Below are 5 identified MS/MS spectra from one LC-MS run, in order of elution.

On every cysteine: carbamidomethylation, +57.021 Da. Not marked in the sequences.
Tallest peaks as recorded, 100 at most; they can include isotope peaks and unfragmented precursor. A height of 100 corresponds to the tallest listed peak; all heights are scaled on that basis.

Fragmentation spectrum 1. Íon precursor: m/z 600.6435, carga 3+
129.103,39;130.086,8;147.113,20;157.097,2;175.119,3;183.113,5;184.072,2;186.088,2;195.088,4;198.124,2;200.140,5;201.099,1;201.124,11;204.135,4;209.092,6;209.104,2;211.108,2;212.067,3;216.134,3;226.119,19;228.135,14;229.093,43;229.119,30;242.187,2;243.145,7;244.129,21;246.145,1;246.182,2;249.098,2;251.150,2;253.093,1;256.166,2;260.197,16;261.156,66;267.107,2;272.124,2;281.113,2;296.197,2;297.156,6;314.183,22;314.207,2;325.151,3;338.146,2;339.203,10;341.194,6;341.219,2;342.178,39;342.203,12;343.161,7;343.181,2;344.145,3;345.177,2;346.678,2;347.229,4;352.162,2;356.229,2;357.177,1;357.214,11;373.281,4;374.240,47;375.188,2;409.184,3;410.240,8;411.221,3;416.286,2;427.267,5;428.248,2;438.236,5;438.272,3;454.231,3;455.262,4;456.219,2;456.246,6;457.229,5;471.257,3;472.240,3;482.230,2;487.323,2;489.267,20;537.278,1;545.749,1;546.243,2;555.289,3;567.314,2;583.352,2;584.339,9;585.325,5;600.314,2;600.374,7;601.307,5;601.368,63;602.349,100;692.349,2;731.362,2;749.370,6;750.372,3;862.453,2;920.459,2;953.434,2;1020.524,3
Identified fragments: y1 +K at 147.113 | y2 +G at 204.135 | y3 +H at 341.194 | y4 +D at 456.219 | y5 +V at 555.289 | y6 +H at 692.349 | y6++ at 346.678 | y7 +G at 749.370 | y7++ at 375.188 | y8 +I at 862.453 | y10 +GT at 1020.524 | b2 +SK at 216.134 | b3 +E at 345.177 | y1-H2O at 129.103 | y1-NH3 at 130.086 | y5-H2O at 537.278 | y7-H2O at 731.362 | b2-H2O at 198.124 | b9-H2O at 920.459 | y7 isotope at 750.372
Proposed sequence: SKEHANIGTIGHVDHGK
Assignment confidence: 90%
Alternative assignments: none in contention
Formula: C76H122N26O25
Monoisotopic mass: 1798.9074 Da
Share of listed intensity explained: 13%
Protein: Elongation factor Tu (tuf, P64028)
Position in protein: 9-25
Order not fixed by the main ion series: S1-K2, H4-I7, G8-T9

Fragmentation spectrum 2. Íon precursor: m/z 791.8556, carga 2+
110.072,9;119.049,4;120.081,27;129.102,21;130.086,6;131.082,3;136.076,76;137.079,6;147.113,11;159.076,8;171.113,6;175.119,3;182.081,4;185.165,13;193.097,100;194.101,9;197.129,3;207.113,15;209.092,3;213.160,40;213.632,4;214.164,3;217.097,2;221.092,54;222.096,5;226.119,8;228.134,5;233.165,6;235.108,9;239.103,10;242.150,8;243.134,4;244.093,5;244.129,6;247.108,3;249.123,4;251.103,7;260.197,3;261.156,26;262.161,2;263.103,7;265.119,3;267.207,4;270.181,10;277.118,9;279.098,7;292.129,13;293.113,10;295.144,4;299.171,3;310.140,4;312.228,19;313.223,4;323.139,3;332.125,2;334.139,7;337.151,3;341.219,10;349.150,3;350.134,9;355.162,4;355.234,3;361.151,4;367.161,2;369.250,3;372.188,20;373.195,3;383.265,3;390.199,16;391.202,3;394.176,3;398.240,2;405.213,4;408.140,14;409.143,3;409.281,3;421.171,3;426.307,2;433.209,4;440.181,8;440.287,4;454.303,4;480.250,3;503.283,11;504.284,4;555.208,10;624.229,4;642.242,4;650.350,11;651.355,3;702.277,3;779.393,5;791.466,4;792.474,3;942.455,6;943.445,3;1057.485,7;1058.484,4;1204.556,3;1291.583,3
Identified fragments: y1 +K at 147.113 | y2 +N at 261.156 | y3 +E at 390.199 | y4 +I at 503.283 | y5 +F at 650.350 | y6 +E at 779.393 | y7 +Y at 942.455 | y8 +D at 1057.485 | y9 +F at 1204.556 | y10 +S at 1291.583 | b2 +GY at 221.092 | b3 +A at 292.129 | y1-H2O at 129.102 | y1-NH3 at 130.086 | y2-NH3 at 244.129 | y3-H2O at 372.188 | b4-H2O at 361.151 | a2 at 193.097 | internal AS-CO at 131.082 | internal AS at 159.076 | internal YA-CO at 207.113 | internal YA at 235.108 | internal IE at 243.134 | internal EN at 244.093 | internal EF-CO at 249.123 | internal DY-CO at 251.103 | internal FD at 263.103 | internal YE-CO at 265.119 | internal EF at 277.118 | internal DY at 279.098 | internal YE at 293.113 | internal SFD-H2O at 332.125 | internal SFD at 350.134 | internal DYE at 408.140 | internal ASFD at 421.171 | internal YEF at 440.181 | internal FDYE at 555.208 | imm(F) at 120.081 | imm(Y) at 136.076 | imm(Y) isotope at 137.079 | a2 isotope at 194.101 | b2 isotope at 222.096 | y2 isotope at 262.161 | y3-H2O isotope at 373.195 | y3 isotope at 391.202 | internal DYE isotope at 409.143 | y4 isotope at 504.284 | y5 isotope at 651.355 | y8 isotope at 1058.484
Proposed sequence: GYASFDYEFIENK
Assignment confidence: 99%
Alternative assignments: none in contention
Formula: C74H99N15O24
Monoisotopic mass: 1581.6987 Da
Share of listed intensity explained: 69%
Protein: Elongation factor 4 (lepA, P65271)
Position in protein: 474-486
Order not fixed by the main ion series: G1-Y2

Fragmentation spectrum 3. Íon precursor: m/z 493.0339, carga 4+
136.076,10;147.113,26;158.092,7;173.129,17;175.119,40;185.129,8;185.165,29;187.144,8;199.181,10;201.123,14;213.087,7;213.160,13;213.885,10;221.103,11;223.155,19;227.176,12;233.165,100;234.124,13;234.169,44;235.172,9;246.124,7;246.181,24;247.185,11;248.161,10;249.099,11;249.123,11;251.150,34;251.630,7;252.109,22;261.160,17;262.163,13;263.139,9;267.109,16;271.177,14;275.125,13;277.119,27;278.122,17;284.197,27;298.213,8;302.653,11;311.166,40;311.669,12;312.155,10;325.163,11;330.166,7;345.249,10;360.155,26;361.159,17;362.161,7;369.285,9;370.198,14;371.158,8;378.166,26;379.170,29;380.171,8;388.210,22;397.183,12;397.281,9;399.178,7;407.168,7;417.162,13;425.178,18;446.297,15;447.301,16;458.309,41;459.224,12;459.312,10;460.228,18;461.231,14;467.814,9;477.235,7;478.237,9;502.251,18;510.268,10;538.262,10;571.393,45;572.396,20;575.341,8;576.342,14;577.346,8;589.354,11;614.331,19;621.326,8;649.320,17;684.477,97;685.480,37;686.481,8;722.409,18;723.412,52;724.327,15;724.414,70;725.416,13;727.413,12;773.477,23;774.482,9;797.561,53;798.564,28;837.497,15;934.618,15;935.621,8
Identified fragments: y1 +R at 175.119 | y4 +GLI at 458.309 | y5 +L at 571.393 | y6 +L at 684.477 | y7 +I at 797.561 | y8 +H at 934.618 | y8++ at 467.814 | b2 +LH at 251.150 | b3 +H at 388.210 | b4 +N at 502.251 | b4++ at 251.630 | b5 +F at 649.320 | b5++ at 325.163 | y1-NH3 at 158.092 | y2-NH3 at 271.177 | b3-H2O at 370.198 | a2 at 223.155 | a5 at 621.326 | internal LLG at 284.197 | internal ILLG at 397.281 | internal HNF at 399.178 | internal GTEH at 425.178 | y4 isotope at 459.312 | y5 isotope at 572.396 | y6 isotope at 685.480 | y6 2nd isotope at 686.481 | y7 isotope at 798.564 | y8 isotope at 935.621
Proposed sequence: LHHNFVGTEHILLGLIR
Assignment confidence: 99%
Alternative assignments: none in contention
Formula: C91H145N27O22
Monoisotopic mass: 1968.1057 Da
Share of listed intensity explained: 35%
Protein: ATP-dependent Clp protease ATP-binding subunit ClpC (clpC, Q99W78)
Position in protein: 98-114
Order not fixed by the main ion series: L1-H2, V6-E9, G14-I16
Probably mixed in: FLFETVVK [z=2] - y1 at 147.113 | y2 at 246.181 | b2 at 261.160 | y3 at 345.249 | y4 at 446.297 | y5 at 575.341 | y6 at 722.409

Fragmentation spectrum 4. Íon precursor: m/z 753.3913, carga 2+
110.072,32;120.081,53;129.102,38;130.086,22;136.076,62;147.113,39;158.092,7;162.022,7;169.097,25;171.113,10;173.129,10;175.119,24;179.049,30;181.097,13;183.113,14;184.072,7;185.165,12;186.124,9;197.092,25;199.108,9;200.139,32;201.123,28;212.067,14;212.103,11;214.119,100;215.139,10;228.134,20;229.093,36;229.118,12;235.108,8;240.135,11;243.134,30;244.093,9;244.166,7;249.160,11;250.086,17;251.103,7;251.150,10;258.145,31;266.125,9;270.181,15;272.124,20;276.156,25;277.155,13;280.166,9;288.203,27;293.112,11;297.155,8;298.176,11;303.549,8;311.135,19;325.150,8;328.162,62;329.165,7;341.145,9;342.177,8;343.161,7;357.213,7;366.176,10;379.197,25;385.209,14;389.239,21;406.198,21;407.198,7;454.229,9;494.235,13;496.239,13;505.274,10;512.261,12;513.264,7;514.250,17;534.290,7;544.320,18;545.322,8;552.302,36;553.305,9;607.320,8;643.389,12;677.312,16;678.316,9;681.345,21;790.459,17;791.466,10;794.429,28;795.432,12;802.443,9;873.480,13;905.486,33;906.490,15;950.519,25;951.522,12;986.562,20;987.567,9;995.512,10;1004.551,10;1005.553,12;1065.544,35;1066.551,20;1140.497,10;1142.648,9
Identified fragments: y1 +K at 147.113 | y2 +E at 276.156 | y3 +I at 389.239 | y4 +Y at 552.302 | y5 +E at 681.345 | y6 +L at 794.429 | y8 +GV at 950.519 | y9 +D at 1065.544 | b2 +VN at 214.119 | b3 +N at 328.162 | y1-H2O at 129.102 | y1-NH3 at 130.086 | y2-H2O at 258.145 | y4-H2O at 534.290 | b2-NH3 at 197.092 | b3-NH3 at 311.135 | a2 at 186.124 | internal GVL at 270.181 | internal DGV at 272.124 | internal NNI at 342.177 | internal NID at 343.161 | internal IDGV at 385.209 | internal LEY at 406.198 | imm(Y) at 136.076 | b3 isotope at 329.165 | internal LEY isotope at 407.198 | y4 isotope at 553.305 | y6 isotope at 795.432 | y8 isotope at 951.522 | y9 isotope at 1066.551
Proposed sequence: VNNIDGVLEYIEK
Assignment confidence: 90%
Alternative assignments: none in contention
Formula: C67H108N16O23
Monoisotopic mass: 1504.7773 Da
Share of listed intensity explained: 43%
Order not fixed by the main ion series: V1-N2, G6-V7

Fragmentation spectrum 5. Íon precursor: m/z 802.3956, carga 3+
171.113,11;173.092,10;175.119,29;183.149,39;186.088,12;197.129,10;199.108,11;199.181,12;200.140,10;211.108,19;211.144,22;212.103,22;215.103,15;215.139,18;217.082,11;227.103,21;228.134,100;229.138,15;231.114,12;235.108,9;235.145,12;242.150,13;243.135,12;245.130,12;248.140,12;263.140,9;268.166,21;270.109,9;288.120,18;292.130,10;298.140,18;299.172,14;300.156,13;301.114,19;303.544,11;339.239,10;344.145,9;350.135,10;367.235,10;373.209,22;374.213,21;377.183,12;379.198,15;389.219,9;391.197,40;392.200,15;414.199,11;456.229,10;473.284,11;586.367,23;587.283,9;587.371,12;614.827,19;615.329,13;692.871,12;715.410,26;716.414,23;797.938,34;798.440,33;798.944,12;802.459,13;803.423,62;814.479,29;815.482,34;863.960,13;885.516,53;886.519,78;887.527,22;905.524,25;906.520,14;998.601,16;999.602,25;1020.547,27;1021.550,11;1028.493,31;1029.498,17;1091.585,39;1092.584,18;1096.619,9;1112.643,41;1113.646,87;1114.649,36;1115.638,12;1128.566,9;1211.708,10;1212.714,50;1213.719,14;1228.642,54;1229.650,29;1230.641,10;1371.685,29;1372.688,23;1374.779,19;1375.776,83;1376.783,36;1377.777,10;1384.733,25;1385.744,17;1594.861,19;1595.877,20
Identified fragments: y1 +R at 175.119 | y10 at 1028.493 | y13 +PFV at 1371.685 | b4 at 379.198 | y10 isotope at 1029.498 | y13 isotope at 1372.688
Proposed sequence: (pyro)-QAVPLMNPEAPFVGTGMEHVAAR
Assignment confidence: 90%
Alternative assignments: none in contention
Formula: C106H165N29O31S2
Monoisotopic mass: 2404.1668 Da
Share of listed intensity explained: 7%
Protein: DNA-directed RNA polymerase subunit beta (rpoB, Q932F8)
Position in protein: 645-667
Order not fixed by the main ion series: Q1-P4, L5-A10, P11-V13, G14-A22

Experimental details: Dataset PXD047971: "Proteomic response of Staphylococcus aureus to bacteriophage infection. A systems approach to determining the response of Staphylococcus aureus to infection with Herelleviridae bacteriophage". The sample originates from Staphylococcus aureus. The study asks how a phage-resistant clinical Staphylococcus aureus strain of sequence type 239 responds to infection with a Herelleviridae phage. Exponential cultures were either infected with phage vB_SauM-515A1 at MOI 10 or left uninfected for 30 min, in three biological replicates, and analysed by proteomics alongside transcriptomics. Sample details: strain: SA191REV (sequence type 239); material: cells; medium: LB. Digestion enzyme: trypsin. Which instrument? Q Exactive HF.